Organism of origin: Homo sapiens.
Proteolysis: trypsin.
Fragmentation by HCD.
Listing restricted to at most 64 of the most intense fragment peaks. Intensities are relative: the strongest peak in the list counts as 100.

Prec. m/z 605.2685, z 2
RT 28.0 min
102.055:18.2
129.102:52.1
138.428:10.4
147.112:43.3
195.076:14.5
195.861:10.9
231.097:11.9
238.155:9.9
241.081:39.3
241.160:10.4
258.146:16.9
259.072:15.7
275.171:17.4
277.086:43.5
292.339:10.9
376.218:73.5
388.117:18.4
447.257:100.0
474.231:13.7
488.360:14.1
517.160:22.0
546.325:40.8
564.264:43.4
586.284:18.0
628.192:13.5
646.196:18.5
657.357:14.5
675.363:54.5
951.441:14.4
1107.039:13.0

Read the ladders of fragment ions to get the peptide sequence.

The uncharged mass of the precursor at m/z 605.2685 (2+) is 1208.522 Da.

Take water plus a proton (19.018) as the start and read the y series from the C-terminus:
y1 147.112: +128.094 = K
y2 275.171: +128.059 = Q
y3 376.218: +101.047 = T
y4 447.257: +71.039 = A
y5 546.325: +99.068 = V
y6 675.363: +129.038 = E
y8 951.441: +276.078 = possibly E + M(+15.99) (order not shown)
Delta mass, final y ion to intact peptide (MH+): 258.09 = a gap consistent with E + E

That gives [258.09 Da][276.078 Da]EVATQK; these steps do not settle the rest.

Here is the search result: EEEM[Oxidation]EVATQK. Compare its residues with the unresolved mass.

The gap of 258.09 is EE, calculated 258.085.
The gap of 276.078 is EM[Oxidation], calculated 276.078.
The peptide's calculated mass is 1208.523 Da.

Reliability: 99%
Ion assignments:
147.112  y1
275.171  y2
376.218  y3
447.257  y4
546.325  y5
675.363  y6
951.441  y8
129.102  y1-H2O
258.146  y2-NH3
657.357  y6-H2O
241.081  b2-H2O
517.160  b4-H2O
646.196  b5-H2O
102.055  a1
231.097  a2
259.072  int EM[Oxidation]-H2O
277.086  int EM[Oxidation]